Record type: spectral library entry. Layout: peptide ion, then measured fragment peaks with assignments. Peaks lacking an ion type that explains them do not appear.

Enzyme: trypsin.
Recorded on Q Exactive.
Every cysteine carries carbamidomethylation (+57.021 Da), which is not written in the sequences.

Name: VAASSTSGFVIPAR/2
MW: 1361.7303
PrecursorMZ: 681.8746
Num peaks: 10
120.081 28 imm. F
143.118 46 a2
171.113 100 b2
175.118 24 y1
242.149 12 b3
326.180 11 y3-NH3
343.212 20 y3
759.450 20 y7
846.470 36 y8
947.526 20 y9
Conf.: 99%